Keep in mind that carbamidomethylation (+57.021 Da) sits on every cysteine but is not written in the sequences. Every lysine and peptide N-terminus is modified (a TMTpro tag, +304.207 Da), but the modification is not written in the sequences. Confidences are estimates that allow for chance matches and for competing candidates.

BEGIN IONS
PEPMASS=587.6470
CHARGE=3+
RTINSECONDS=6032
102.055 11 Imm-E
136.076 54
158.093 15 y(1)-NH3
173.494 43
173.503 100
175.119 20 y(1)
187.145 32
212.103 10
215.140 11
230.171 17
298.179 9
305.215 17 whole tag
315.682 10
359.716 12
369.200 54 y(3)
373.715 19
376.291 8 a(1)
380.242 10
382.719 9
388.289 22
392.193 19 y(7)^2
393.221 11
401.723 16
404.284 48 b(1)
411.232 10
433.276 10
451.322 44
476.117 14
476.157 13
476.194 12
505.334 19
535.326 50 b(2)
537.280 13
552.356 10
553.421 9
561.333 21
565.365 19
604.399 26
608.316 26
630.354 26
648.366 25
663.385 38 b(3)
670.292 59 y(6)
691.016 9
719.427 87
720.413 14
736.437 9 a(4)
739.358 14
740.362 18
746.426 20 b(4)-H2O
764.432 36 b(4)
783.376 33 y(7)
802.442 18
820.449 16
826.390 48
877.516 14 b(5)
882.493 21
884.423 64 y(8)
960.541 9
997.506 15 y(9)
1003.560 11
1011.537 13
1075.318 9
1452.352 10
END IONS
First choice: VMQTLTLGEDHGR [confident]
Formula: C68[13C]7H126N20[15N]2O24S
Monoisotopic mass: 1759.9212 Da
Precursor mass error: -1.1 ppm
Backbone bonds with an ion: 9 of 12
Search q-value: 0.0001
From protein: Proliferation marker protein Ki-67 (Mki67, E9PVX6)
Residues whose order the peaks leave open: G8-D10, H11-G12
Probably mixed in: AGAGSATLSMAYAGAR (3+), giving 433.276: b(2), 537.280: y(5), 561.333: b(4), 608.316: y(6), 648.366: b(5), 739.358: y(7), 820.449: b(7), 826.390: y(8)

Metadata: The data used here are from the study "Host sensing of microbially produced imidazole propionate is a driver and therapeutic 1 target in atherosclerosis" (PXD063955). The biological material was derived from Mus musculus. Digestion: trypsin. Instrument = Orbitrap Fusion; fragmentation = HCD.